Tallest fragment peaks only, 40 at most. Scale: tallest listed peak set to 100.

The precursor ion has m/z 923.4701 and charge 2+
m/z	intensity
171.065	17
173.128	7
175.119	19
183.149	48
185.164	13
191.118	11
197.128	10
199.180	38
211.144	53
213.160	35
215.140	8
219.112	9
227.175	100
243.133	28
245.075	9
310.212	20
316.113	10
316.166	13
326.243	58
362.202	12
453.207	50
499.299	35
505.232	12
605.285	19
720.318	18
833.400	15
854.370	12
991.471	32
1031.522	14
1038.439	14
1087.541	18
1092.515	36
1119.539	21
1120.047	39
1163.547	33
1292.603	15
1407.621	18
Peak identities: y3 +SQK 362.20, y5 +NE 605.29, y6 +D 720.32, y7 +L 833.40, y9 +SA 991.47, y10 +T 1092.52, y11 +A 1163.55, y12 +E 1292.60, y13 +D 1407.62, b2 +IL 227.18, b3 +V 326.24, a2 199.18, LV-28 internal 185.16, LV internal 213.16, DE internal 245.08, DEA internal 316.11
Proposed sequence: ILVLDEATSALDNESQK (90%)
Elemental formula: C78H132N20O31
Monoisotopic mass: 1844.9367 Da
Precursor mass error: -6.0 ppm
Bonds covered: 11 of 16
Protein: ABC transporter multi-drug efflux transporter-like protein (THAPSDRAFT_36837, B8CA11)

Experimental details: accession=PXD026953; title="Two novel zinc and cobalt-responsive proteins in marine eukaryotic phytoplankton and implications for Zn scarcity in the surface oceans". Sample conditions: organism: Thalassiosira pseudonana; strain: CCMP1335; material: whole cells; treatment: cobalt added (no zinc); time: log phase; medium: EDTA-buffered trace metal seawater medium. Digestion enzyme: trypsin. Note that the instrument was Q Exactive.